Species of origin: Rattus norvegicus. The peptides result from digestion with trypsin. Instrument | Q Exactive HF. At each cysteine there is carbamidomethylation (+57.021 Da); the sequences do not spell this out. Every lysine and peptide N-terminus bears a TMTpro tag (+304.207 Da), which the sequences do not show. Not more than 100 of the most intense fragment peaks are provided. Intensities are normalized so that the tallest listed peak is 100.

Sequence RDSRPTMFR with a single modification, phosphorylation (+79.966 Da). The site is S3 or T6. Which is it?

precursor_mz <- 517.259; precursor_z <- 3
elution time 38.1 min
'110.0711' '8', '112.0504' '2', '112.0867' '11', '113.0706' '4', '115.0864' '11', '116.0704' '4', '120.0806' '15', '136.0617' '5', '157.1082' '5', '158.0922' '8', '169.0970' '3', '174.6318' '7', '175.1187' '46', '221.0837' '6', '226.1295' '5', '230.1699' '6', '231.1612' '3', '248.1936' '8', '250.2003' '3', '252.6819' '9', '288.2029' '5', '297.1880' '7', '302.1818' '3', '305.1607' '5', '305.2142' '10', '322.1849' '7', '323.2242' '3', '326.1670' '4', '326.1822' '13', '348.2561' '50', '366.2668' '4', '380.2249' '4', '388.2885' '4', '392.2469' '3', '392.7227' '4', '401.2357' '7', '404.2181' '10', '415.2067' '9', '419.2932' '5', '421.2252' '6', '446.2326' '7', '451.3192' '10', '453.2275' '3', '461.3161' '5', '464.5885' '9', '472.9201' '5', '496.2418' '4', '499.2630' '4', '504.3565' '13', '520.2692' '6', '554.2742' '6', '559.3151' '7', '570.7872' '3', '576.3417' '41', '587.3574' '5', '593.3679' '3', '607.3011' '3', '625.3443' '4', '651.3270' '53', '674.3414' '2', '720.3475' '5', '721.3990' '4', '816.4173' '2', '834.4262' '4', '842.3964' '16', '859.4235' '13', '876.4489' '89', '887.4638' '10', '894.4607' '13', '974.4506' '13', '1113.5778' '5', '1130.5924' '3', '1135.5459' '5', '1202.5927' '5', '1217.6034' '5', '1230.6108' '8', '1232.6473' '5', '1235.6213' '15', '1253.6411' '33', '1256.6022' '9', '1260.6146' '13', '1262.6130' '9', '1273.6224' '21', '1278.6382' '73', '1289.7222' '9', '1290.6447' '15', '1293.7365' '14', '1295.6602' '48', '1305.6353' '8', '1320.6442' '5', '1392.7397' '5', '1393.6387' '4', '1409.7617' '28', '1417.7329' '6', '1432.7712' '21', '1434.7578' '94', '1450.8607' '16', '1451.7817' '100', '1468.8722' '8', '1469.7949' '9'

The modification sits at S3, so the peptide is RDS[Phospho]RPTMFR. Agreement with y6^2+ at 404.2181, y4 at 554.2742 and y5 at 651.3270 is found for S3 but not for T6.

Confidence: very strong, 99%
Identified fragments: y1 (175.1187), y2 (322.1849), y3 (453.2275), y4 (554.2742), y5 (651.3270), y5^2+ (326.1670), y6^2+ (404.2181), b1 (461.3161), b1^2+ (231.1612), b2 (576.3417), y1-18 (157.1082), y1-17 (158.0922), y2-17 (305.1607), y7-98 (876.4489), y8-98^2+ (496.2418), b2-17 (559.3151), b4-98^2+ (401.2357), imm(R-17) (112.0867), imm(F) (120.0806), cleaved tag (305.2142)